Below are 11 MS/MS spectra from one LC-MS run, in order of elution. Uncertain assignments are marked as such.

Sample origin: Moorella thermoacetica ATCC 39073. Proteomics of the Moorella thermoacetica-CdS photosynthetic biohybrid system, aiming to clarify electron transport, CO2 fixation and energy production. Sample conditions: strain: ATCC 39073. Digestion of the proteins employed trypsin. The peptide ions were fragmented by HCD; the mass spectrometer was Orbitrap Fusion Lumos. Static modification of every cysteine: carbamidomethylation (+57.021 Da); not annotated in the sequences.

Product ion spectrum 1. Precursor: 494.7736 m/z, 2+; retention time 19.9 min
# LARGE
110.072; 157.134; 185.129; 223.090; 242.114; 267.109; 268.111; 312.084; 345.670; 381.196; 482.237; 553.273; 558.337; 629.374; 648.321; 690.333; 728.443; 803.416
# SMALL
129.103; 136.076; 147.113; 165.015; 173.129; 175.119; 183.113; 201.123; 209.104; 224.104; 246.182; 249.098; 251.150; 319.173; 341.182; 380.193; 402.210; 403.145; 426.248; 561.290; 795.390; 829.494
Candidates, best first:
* ALLHAYGSR as its M+1 isotope, probability 99%
Mods: none; Elemental formula: C44H70N14O12
Interpreted peaks:
- imm(H), 110.072
- imm(Y), 136.076
- a2, 157.134
- y1, 175.119
- b2, 185.129
- y3, 319.173
- y6(2+), 345.670
- y7(2+), 402.210
- y4, 482.237
- y5, 553.273
- y6, 690.333
- y7, 803.416

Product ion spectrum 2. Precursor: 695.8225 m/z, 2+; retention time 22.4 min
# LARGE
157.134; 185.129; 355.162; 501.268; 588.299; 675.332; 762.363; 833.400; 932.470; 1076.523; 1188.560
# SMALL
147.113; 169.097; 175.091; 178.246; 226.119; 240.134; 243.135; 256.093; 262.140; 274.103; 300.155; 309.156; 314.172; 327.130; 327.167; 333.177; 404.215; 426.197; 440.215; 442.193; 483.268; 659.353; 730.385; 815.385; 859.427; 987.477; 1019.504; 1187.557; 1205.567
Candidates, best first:
* MAGGSQEAQELNR, probability 90%
Mods: none; Elemental formula: C54H91N19O22S
Interpreted peaks:
- a2, 175.091
- y5, 659.353
- y6, 730.385
- y7, 859.427
- y8, 987.477
- y11, 1188.560

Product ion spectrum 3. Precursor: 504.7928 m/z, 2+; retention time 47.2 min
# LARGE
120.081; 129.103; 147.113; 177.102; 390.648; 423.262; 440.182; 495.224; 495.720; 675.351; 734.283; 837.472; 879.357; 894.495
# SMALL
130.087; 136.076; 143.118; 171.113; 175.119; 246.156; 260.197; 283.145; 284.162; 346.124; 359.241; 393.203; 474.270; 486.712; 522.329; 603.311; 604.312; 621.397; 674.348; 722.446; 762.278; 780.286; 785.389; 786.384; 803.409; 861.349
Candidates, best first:
* LGDTVVYLK as its M+1 isotope, probability 99%
Mods: none; Elemental formula: C47H78N10O14
Interpreted peaks:
- y1-18, 129.103
- y1-17, 130.087
- imm(Y), 136.076
- a2, 143.118
- y1, 147.113
- b2, 171.113
- y2, 260.197
- y3, 423.262
- y4, 522.329
- y5, 621.397
- y6, 722.446
- y7, 837.472
- y8, 894.495

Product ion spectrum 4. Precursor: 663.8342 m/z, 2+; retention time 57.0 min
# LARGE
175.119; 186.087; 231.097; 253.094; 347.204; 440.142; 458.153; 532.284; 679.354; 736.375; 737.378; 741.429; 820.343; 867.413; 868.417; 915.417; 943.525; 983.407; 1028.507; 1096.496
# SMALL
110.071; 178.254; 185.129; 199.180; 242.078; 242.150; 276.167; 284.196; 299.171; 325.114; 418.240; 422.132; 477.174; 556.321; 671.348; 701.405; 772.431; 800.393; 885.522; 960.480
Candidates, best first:
* ANLLDEN(+0.98)GNLPR, probability 98%
Mods: deamidation on N7; Elemental formula: C55H91N17O21
Interpreted peaks:
- y1, 175.119
- b2, 186.087
- b3, 299.171
- y5, 556.321
- y6, 671.348
- y7, 800.393
- y8, 915.417
- y9, 1028.507

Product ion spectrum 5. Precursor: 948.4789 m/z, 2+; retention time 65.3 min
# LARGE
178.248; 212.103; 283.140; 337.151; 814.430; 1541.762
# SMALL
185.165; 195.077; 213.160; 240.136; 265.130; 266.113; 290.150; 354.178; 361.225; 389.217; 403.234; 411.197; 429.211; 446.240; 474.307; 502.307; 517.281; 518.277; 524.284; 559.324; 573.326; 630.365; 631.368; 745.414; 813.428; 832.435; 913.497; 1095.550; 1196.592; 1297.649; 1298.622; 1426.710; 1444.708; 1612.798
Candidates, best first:
* NPAAPFTTSTLQQEAYR as its M+1 isotope, probability 90%
Mods: none; Elemental formula: C83H127N23O28
Interpreted peaks:
- b2-17, 195.077
- b2, 212.103
- internal PAA, 240.136
- b3-18, 265.130
- b3-17, 266.113
- b3, 283.140
- b4-17, 337.151
- b4, 354.178
- y9, 1095.550
- y10, 1196.592
- y11, 1297.649
- y12-18, 1426.710
- y12, 1444.708
- y13, 1541.762
- y14, 1612.798

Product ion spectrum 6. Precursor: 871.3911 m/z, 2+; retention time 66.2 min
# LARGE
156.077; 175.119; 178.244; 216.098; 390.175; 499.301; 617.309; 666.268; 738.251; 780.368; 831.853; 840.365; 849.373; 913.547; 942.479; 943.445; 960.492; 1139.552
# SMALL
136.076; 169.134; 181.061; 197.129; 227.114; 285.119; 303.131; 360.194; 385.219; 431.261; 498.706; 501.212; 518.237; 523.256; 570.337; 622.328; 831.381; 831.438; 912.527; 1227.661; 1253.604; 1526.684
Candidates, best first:
* SQSADNPVYYVQYAH, probability 99%
Mods: none; Elemental formula: C78H108N20O26
Interpreted peaks:
- imm(Y), 136.076
- y1, 156.077
- b2, 216.098
- y2, 227.114
- b3-18, 285.119
- b3, 303.131
- internal PVY, 360.194
- y3, 390.175
- y4-17, 501.212
- y4, 518.237
- internal PVYY, 523.256
- y5, 617.309
- internal PVYYV, 622.328
- y6, 780.368
- y9, 1139.552
- y10, 1253.604
- y13, 1526.684

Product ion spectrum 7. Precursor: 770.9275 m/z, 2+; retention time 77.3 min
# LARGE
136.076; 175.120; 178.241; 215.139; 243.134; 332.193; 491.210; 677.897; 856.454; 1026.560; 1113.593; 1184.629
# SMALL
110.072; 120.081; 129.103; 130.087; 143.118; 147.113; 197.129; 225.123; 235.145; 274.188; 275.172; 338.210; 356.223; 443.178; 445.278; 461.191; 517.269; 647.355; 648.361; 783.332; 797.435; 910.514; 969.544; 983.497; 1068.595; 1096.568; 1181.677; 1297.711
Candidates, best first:
* EILASGLPLENEVR as its M+1 isotope, probability 99%
Mods: none; Elemental formula: C67H114N18O23
Interpreted peaks:
- y1, 175.120
- a2, 215.139
- b2-18, 225.123
- b2, 243.134
- y2, 274.188
- b3-18, 338.210
- b3, 356.223
- y4, 517.269
- y7, 856.454
- y8, 969.544
- y9, 1026.560
- y10-17, 1096.568
- y10, 1113.593
- y11, 1184.629
- y12, 1297.711

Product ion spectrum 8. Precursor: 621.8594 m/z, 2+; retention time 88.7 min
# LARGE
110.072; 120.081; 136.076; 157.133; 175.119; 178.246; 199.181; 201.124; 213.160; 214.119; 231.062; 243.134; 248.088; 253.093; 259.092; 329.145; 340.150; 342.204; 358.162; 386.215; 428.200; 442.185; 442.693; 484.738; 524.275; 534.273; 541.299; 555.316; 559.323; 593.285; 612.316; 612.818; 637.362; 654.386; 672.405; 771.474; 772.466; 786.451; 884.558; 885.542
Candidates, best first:
* EEVLVIAEALR as its M+1 isotope, probability 99%
Mods: none; Elemental formula: C55H96N14O18; Protein match: Peptidase M41 (Moth_0323, Q2RLN2); Species: Moorella thermoacetica
Interpreted peaks:
- y1, 175.119
- b2, 259.092
- b3-18, 340.150
- internal EVL, 342.204
- b3, 358.162
- y5, 559.323
- y6, 672.405
- y7, 771.474
- y8, 884.558

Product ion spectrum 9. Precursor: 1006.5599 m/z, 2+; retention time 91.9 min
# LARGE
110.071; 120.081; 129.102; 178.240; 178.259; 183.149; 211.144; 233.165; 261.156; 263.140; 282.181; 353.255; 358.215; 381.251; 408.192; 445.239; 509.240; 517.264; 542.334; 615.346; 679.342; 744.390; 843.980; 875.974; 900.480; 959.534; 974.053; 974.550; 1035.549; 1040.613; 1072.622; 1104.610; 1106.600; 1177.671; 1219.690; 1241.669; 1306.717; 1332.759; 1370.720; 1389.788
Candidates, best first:
* LFPLAVEHGAALIGLTM(+15.99)NK as its M+1 isotope, probability 99%
Mods: oxidation on M17; Elemental formula: C92H151N23O25S
Interpreted peaks:
- imm(H), 110.071
- imm(F), 120.081
- y1-18, 129.102
- internal PL-28, 183.149
- internal PL, 211.144
- a2, 233.165
- b2, 261.156
- internal PLA, 282.181
- b3, 358.215
- internal PLAV, 381.251
- y3, 408.192
- y4-64, 445.239
- y4, 509.240
- b5, 542.334
- y6-64, 615.346
- y6, 679.342
- b17(2+), 875.974
- y9-17, 959.534
- precursor-64(2+), 974.053
- precursor-64(2+) isotope, 974.550
- b10, 1035.549
- y11-64, 1040.613
- y11, 1104.610
- b11, 1106.600
- y12-64, 1177.671
- b12, 1219.690
- y12, 1241.669
- y13-64, 1306.717
- b13, 1332.759
- y13, 1370.720
- b14, 1389.788

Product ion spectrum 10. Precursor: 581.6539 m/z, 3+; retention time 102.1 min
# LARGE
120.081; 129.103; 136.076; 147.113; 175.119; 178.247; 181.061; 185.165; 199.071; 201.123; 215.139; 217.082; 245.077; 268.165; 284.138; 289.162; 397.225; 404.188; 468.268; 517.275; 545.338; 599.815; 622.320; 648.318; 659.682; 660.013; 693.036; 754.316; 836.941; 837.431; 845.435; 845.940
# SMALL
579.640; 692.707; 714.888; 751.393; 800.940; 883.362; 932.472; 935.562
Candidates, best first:
* AAVLALLAGPPADSGLIR and a calcium ion in place of two protons (+37.947 Da), position not fixed by the fragments, probability 40%
* none of these, probability 60%
Interpreted peaks:
- y1, 175.119
- y5, 545.338
- y15(2+), 751.393
- y16(2+), 800.940

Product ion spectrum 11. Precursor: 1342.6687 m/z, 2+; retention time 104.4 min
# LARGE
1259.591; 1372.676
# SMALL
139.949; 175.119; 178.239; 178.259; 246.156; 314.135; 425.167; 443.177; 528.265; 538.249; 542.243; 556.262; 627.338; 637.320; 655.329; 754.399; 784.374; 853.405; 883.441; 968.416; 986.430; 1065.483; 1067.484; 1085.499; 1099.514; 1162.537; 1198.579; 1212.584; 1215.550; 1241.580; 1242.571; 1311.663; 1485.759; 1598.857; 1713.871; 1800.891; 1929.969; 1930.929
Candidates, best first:
* VPDTELVESDLILPPPDTTFEEAR as its M+1 isotope, probability 99%
Mods: none; Elemental formula: C119H187N27O43; Protein match: PspA-associated domain-containing protein (Moth_0717, Q2RKK4); Species: Moorella thermoacetica
Interpreted peaks:
- y1, 175.119
- y2, 246.156
- internal PDT, 314.135
- internal PDTE, 443.177
- b5, 542.243
- internal PDTEL, 556.262
- a6, 627.338
- b6-18, 637.320
- b6, 655.329
- b7, 754.399
- y7, 853.405
- b8, 883.441
- y9, 1065.483
- b10-18, 1067.484
- b10, 1085.499
- y10, 1162.537
- b11, 1198.579
- y11-18, 1241.580
- y11-17, 1242.571
- y11, 1259.591
- b12, 1311.663
- y12, 1372.676
- y13, 1485.759
- y15, 1713.871
- y16, 1800.891